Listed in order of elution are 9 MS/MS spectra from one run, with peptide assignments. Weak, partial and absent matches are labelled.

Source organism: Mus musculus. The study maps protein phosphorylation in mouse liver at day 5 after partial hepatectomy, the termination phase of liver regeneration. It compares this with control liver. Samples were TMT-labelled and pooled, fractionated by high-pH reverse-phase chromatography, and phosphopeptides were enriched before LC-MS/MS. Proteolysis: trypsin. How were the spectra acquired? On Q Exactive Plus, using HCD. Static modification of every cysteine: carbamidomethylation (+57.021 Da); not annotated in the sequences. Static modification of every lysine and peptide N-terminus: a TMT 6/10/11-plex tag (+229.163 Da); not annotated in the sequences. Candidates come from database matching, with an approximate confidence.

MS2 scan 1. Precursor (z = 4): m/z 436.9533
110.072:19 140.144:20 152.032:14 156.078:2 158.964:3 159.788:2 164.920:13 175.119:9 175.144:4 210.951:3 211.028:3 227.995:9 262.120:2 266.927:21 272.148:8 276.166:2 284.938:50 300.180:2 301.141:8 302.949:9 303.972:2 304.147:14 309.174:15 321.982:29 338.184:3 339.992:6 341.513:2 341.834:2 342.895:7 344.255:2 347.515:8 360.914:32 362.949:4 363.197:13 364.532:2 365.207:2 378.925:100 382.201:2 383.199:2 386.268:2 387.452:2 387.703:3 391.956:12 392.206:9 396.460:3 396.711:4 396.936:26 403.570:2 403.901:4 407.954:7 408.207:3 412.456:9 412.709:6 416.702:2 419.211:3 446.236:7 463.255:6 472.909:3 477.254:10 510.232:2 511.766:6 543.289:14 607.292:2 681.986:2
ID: RHS[Phospho]HSHSPM[Oxidation]STR
Chance of being right: 60%
Runners-up: RHSHS[Phospho]HSPM[Oxidation]STR - 20%; RHSHSHS[Phospho]PM[Oxidation]STR - 10%
From protein: Transformer-2 protein homolog beta (Tra2b, P62996)
Interpreted peaks (best match): 110.072 is immonium H, 304.147 is y5++, 543.289 is y5-CH4SO, 363.197 is y3, 477.254 is b6-H3PO4++, 412.456 is precursor-H3PO4++++, 175.119 is y1, 272.148 is y5-CH4SO++, 446.236 is y4-CH4SO, 412.709 is precursor-H3PO4++++ isotope, 510.232 is y4, 386.268 is b1, 276.166 is y2, 365.207 is b4-H3PO4++, 607.292 is y5

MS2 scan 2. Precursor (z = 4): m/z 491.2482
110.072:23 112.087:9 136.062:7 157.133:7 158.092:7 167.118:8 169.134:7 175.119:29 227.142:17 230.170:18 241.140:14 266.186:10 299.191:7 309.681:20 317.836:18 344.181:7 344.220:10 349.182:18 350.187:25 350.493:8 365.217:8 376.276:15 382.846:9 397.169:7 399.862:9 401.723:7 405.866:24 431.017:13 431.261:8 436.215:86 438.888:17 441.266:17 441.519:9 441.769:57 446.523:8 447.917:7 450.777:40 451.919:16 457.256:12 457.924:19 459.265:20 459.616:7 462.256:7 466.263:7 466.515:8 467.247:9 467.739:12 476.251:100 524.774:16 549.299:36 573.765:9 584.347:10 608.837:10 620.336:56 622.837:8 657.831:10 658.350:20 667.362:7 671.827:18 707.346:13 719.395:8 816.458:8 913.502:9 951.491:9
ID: NHS[Phospho]GSRTPPVALSSSR
Chance of being right: 45%
Runners-up: NHSGSRT[Phospho]PPVALSSSR - 30%; NHSGS[Phospho]RTPPVALSSSR - 20%
From protein: Serine/arginine repetitive matrix protein 2 (Srrm2, Q8BTI8)
Interpreted peaks (best match): 476.251 is b7-H3PO4++, 436.215 is y4, 620.336 is y6, 549.299 is y5, 175.119 is y1, 110.072 is immonium H, 658.350 is b11-H3PO4++, 671.827 is b10++, 349.182 is y3, 230.170 is cleaved tag, 524.774 is b8-H3PO4++, 241.140 is b2++, 707.346 is b11++, 457.256 is y9++, 913.502 is y9, 951.491 is b7-H3PO4, 382.846 is b8+++, 573.765 is b8++, 112.087 is immonium R-NH3, 365.217 is internal PPVA, 719.395 is y7, 622.837 is b10-H3PO4++, 816.458 is y8, 350.493 is b7+++, 158.092 is y1-NH3

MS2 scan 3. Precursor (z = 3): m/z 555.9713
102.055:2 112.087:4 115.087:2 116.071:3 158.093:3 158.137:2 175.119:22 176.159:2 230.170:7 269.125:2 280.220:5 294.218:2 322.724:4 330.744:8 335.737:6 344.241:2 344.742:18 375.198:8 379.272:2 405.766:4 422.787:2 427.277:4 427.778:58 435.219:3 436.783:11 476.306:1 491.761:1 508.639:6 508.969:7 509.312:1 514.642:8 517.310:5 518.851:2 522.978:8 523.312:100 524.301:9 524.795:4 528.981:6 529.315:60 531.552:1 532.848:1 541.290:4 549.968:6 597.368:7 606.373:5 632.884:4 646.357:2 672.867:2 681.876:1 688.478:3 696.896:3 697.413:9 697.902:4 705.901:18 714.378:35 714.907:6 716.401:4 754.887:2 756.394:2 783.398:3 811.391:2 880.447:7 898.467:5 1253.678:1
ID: KTPS[Phospho]PIEAER
Chance of being right: 98%
Calculated mass: 1664.8904 Da; Precursor mass error: +1.0 ppm; Explained intensity: 57%; Backbone bonds with an ion: 6 of 9; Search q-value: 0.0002; From protein: Titin (Ttn, A2ASS6); Residues the ladder does not order: P3-S4, P5-E7
Interpreted peaks: 523.312 is precursor-H3PO4+++, 427.778 is b4-H3PO4++, 714.378 is y6, 175.119 is y1, 344.742 is b2++, 697.413 is b9-H3PO4++, 375.198 is y3, 230.170 is cleaved tag, 597.368 is b7-H3PO4++, 880.447 is y8-H3PO4, 335.737 is b2-H2O++, 549.968 is precursor-H2O+++, 632.884 is b8-H3PO4++, 112.087 is immonium R-NH3, 158.093 is y1-NH3, 783.398 is y7-H3PO4, 688.478 is b2, 102.055 is immonium E, 672.867 is b8-H2O++, 294.218 is b1++, 646.357 is b7++, 476.306 is b5-H3PO4++, 681.876 is b8++, 532.848 is b6-H3PO4++

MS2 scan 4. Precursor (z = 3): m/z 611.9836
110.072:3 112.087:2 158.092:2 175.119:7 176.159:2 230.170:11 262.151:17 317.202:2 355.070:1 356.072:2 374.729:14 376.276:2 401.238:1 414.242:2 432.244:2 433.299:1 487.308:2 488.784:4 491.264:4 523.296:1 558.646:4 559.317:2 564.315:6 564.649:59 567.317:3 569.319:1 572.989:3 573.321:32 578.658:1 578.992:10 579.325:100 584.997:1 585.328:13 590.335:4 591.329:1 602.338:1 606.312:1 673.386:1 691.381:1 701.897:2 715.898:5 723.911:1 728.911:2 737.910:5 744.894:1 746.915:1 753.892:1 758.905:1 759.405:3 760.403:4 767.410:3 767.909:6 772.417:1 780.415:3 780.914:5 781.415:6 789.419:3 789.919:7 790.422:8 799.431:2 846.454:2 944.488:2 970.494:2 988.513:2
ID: SSSVTS[Phospho]IDKESR
Chance of being right: 99%
Calculated mass: 1832.9287 Da; Precursor mass error: +0.2 ppm; Explained intensity: 47%; Backbone bonds with an ion: 9 of 11; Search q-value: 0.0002; From protein: Syntaxin-binding protein 5 (Stxbp5, Q8K400); Residues the ladder does not order: K9-E10
Interpreted peaks: 579.325 is precursor-H3PO4+++, 262.151 is y2, 374.729 is y4++, 230.170 is cleaved tag, 175.119 is y1, 737.910 is b10-H3PO4++, 590.335 is b4, 488.784 is y6++, 760.403 is b6-H3PO4, 491.264 is b3, 487.308 is internal KE, 432.244 is y5++, 317.202 is b1, 988.513 is b8-H3PO4, 158.092 is y1-NH3, 112.087 is immonium R-NH3, 846.454 is y5-NH3, 691.381 is b5, 673.386 is b9-H3PO4++, 523.296 is y7-H3PO4++, 602.338 is internal DKE, 606.312 is precursor-NH3+++

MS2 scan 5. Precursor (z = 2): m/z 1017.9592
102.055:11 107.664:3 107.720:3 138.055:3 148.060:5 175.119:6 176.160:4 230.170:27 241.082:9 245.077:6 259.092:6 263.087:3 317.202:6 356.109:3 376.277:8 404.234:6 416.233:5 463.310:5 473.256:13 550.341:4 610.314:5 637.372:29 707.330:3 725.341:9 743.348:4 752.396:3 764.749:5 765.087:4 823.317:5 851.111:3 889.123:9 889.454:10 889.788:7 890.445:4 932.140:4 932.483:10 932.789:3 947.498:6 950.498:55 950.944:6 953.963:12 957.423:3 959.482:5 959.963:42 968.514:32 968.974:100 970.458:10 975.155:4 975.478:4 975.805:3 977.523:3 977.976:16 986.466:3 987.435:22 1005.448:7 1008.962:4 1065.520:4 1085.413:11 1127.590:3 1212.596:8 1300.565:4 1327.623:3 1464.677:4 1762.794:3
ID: SSS[Phospho]HDFDPTDSSSK
Chance of being right: 98%
Calculated mass: 2033.8985 Da; Precursor mass error: +2.6 ppm; Explained intensity: 54%; Backbone bonds with an ion: 12 of 13; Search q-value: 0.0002; From protein: Rho guanine nucleotide exchange factor 12 (Arhgef12, Q8R4H2); Residues the ladder does not order: P8-T9
Interpreted peaks: 968.974 is precursor-H3PO4++, 950.498 is y7, 637.372 is y4, 230.170 is cleaved tag, 987.435 is b7-H3PO4, 473.256 is b3-H3PO4, 1085.413 is b7, 932.483 is y7-H2O, 725.341 is b5-H3PO4, 1212.596 is y9, 376.277 is y1, 317.202 is b1, 404.234 is b2, 823.317 is b5, 463.310 is y2, 610.314 is b4-H3PO4, 1065.520 is y8, 1300.565 is b10-H3PO4, 550.341 is y3, 1464.677 is y11, 1008.962 is precursor-H2O++, 1327.623 is y10, 752.396 is y5

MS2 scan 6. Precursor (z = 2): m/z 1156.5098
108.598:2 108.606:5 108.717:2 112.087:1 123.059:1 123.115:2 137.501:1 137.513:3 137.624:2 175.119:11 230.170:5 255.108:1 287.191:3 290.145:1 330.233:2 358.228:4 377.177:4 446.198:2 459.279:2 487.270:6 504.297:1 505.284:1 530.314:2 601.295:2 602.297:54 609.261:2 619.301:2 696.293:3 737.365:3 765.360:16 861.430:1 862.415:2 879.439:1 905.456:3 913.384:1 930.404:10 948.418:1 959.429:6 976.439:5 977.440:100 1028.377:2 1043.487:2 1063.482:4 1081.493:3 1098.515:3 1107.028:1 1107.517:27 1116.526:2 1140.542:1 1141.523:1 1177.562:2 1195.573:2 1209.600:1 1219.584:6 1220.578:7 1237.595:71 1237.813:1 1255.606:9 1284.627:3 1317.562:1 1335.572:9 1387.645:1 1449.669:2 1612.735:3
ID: GAEDYPDPPLPHSYS[Phospho]SDR
Chance of being right: 90%
Runners-up: GAEDYPDPPLPHSYSS[Phospho]DR - 5%
Calculated mass: 2310.9997 Da; Precursor mass error: +2.3 ppm; Explained intensity: 82%; Backbone bonds with an ion: 11 of 17; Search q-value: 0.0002; From protein: Sorbin and SH3 domain-containing protein 2 (Sorbs2, Q3UTJ2); Residues the ladder does not order: P8-L10, P11-S15
Interpreted peaks (best match): 977.440 is b7, 1237.595 is y11-H3PO4, 602.297 is b4, 1107.517 is precursor-H3PO4++, 765.360 is b5, 175.119 is y1, 930.404 is y8-H3PO4, 1335.572 is y11, 487.270 is b3, 959.429 is b7-H2O, 230.170 is cleaved tag, 377.177 is y3, 358.228 is b2, 287.191 is b1, 737.365 is a5, 1284.627 is b10, 696.293 is y6-H3PO4, 1612.735 is y14-H3PO4, 330.233 is a2, 862.415 is b6, 1028.377 is y8, 446.198 is y4-H3PO4, 619.301 is y11-H3PO4++, 609.261 is y5-H3PO4, 1449.669 is y13-H3PO4, 1043.487 is y9-H3PO4, 459.279 is a3, 1317.562 is y11-H2O, 1140.542 is y10-H3PO4, 290.145 is y2, 112.087 is immonium R-NH3

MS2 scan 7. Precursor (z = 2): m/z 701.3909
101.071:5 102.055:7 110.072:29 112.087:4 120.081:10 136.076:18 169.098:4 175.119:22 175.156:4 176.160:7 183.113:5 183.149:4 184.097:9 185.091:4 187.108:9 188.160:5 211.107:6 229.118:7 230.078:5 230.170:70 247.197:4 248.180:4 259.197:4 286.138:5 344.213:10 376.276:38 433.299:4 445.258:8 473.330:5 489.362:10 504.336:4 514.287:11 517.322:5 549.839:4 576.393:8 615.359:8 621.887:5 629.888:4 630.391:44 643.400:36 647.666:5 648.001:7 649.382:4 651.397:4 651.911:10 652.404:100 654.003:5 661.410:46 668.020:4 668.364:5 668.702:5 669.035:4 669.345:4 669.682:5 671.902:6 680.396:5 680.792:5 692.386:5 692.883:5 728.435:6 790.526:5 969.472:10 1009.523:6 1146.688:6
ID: NTS[Phospho]TLSLK
Chance of being right: 95%
Calculated mass: 1400.7682 Da; Precursor mass error: -0.7 ppm; Explained intensity: 37%; Backbone bonds with an ion: 6 of 7; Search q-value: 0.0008; From protein: TLC domain-containing protein 2 (Tlcd2, Q8VC26); Residues the ladder does not order: T4-L5
Interpreted peaks: 652.404 is precursor-H3PO4++, 230.170 is cleaved tag, 376.276 is y1, 514.287 is b3-H3PO4, 489.362 is y2, 344.213 is b1, 576.393 is y3, 445.258 is b2, 692.883 is precursor-NH3++, 790.526 is y5, 692.386 is precursor-H2O++

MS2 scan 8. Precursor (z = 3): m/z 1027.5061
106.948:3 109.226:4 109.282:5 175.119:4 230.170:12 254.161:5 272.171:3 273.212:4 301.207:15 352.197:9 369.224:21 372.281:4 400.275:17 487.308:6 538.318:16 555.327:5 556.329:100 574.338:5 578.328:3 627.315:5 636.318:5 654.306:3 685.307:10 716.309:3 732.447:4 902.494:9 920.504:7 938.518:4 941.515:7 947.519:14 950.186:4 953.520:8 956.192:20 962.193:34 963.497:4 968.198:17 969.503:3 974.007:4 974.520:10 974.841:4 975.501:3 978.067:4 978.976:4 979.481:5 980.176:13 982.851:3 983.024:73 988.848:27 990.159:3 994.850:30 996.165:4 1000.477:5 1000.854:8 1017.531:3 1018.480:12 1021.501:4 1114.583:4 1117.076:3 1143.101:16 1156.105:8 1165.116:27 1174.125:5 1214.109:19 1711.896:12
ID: AVSS[Phospho]PPTS[Phospho]PRPGSAATISSSASNIVPPR
Chance of being right: 90%
Calculated mass: 3079.4944 Da; Precursor mass error: +0.7 ppm; Explained intensity: 58%; Backbone bonds with an ion: 10 of 27; From protein: Signal recognition particle subunit SRP72 (Srp72, F8VQC1); Residues the ladder does not order: P5-S8, P9-R10, P11-I17, S18-V25
Interpreted peaks: 556.329 is b4-H3PO4, 983.024 is y20++, 994.850 is precursor-H3PO4+++, 1165.116 is y24-H3PO4++, 369.224 is y3, 1214.109 is y24++, 400.275 is b2, 301.207 is b1, 1018.480 is b8-H3PO4, 1711.896 is y18, 230.170 is cleaved tag, 685.307 is b10++, 974.520 is y20-NH3++, 352.197 is y3-NH3, 487.308 is b3, 636.318 is b10-H3PO4++, 254.161 is y2-H2O, 273.212 is a1, 1114.583 is y11, 1021.501 is precursor-H2O+++, 175.119 is y1, 372.281 is a2, 654.306 is b4, 272.171 is y2, 716.309 is internal PPTS[Phospho]PR, 1017.531 is y21-H3PO4++

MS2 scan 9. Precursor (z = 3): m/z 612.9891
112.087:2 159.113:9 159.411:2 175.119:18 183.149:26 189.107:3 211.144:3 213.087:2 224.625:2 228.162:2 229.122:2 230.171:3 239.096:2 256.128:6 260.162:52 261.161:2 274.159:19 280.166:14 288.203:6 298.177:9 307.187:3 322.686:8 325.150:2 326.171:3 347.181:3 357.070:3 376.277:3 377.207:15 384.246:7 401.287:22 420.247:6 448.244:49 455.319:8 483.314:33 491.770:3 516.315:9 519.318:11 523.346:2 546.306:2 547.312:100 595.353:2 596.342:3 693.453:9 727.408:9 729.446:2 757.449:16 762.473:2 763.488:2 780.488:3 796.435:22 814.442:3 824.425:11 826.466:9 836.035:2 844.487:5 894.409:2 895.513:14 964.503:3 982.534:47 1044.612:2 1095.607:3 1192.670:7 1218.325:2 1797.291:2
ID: M[Oxidation]AVPISVS[Phospho]NPDLLR
Chance of being right: 99%
Calculated mass: 1835.9419 Da; Precursor mass error: +1.9 ppm; Explained intensity: 73%; Backbone bonds with an ion: 12 of 13; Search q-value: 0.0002; From protein: Acetyl-CoA carboxylase 2 (Acacb, E9Q4Z2); Residues the ladder does not order: P4-I5
Interpreted peaks: 547.312 is b3, 448.244 is b2, 982.534 is y9-H3PO4, 483.314 is b3-CH4SO, 183.149 is internal PI-CO, 401.287 is y3, 796.435 is y7-H3PO4, 175.119 is y1, 757.449 is b5, 377.207 is b1, 280.166 is internal PIS-H2O, 519.318 is a3, 298.177 is internal PIS, 727.408 is y6, 826.466 is b6-H2O, 693.453 is b5-CH4SO, 516.315 is y4, 384.246 is b2-CH4SO, 1192.670 is y11-H3PO4, 420.247 is a2, 288.203 is y2, 844.487 is b6, 211.144 is internal PI, 230.171 is cleaved tag, 491.770 is y9-H3PO4++, 1095.607 is y10-H3PO4, 307.187 is y5++, 596.342 is y5-NH3, 326.171 is internal PDL, 780.488 is b6-CH4SO, 894.409 is y7, 213.087 is internal PD, 112.087 is immonium R-NH3, 595.353 is y5-H2O